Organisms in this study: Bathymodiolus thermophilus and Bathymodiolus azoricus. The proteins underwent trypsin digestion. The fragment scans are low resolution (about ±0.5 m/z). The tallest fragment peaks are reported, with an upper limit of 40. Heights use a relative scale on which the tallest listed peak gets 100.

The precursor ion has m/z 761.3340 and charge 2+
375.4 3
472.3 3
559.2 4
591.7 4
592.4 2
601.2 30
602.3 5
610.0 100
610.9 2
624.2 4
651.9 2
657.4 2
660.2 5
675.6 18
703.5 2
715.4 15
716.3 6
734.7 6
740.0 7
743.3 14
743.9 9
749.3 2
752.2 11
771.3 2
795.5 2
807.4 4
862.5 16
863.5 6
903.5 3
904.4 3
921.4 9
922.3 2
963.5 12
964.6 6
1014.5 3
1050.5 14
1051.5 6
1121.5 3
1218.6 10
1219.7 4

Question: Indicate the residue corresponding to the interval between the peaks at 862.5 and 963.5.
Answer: Observed difference: 101.0. Matching residue: threonine (T). Residue mass: 101.0.

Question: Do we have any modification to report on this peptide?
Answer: No modification to report.

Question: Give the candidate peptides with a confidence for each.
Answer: GDMPASTFNPEAER
Certainty: very high, 99%
Other contenders: -

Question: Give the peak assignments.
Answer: 472.3: b5 | 559.2: b6 | 601.2: y5 | 602.3: y5 13C | 610.0: y11^2 | 660.2: b7 | 675.6: y12^2 | 715.4: y6 | 716.3: y6 13C | 752.2: precursor-18^2 | 807.4: b8 | 862.5: y7 | 863.5: y7 13C | 903.5: b9-18 | 921.4: b9 | 922.3: b9 13C | 963.5: y8 | 964.6: y8 13C | 1050.5: y9 | 1051.5: y9 13C | 1121.5: y10 | 1218.6: b12 or y11